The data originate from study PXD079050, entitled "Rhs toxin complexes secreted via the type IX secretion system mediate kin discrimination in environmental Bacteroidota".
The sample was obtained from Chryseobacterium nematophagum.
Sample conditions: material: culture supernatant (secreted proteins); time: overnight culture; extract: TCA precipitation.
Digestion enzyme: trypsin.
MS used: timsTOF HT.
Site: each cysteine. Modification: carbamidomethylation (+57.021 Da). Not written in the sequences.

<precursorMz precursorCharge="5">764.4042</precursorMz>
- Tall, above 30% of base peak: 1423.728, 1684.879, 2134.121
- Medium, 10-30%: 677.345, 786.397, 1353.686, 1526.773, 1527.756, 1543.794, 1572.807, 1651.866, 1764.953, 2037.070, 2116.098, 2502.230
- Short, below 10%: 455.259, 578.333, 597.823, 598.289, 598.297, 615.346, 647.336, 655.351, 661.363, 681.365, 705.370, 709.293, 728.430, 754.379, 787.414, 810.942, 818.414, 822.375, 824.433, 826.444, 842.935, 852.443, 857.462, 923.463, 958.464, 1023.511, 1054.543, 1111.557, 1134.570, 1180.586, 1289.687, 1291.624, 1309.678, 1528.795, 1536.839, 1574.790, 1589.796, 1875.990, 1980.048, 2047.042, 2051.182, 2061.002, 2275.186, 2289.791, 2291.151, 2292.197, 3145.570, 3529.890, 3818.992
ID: TKGGM[+15.9949]IVDVHGIEAFLPGSQIDVKPIKDYDQFVGK
Confidence in the match: 90%
Modifications: oxidation on M5
Explained intensity: 51%
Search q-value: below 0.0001
Source protein: Small ribosomal subunit protein bS1 (D1631_12990, A0A3M7L991)
Protein's organism: Chryseobacterium nematophagum
Measured neutral mass: 3816.985 Da
Fragment ions: 578.33 is y5, 1309.68 is y11, 655.35 is y11 2+, 1536.84 is y13, 1651.87 is y14, 826.44 is y14 2+, 1764.95 is y15, 1980.05 is y17, 2037.07 is y18, 2134.12 is y19, 818.41 is b8, 1054.54 is b10, 1111.56 is b11, 1353.69 is b13, 677.35 is b13 2+, 786.40 is b15 2+, 1684.88 is b16, 842.94 is b16 2+, 597.82 is y10-H2O 2+, 598.30 is y10-NH3 2+, 1875.99 is y16-NH3, 2116.10 is y19-H2O, 1289.69 is b13-CH4SO, 598.29 is internal PGSQID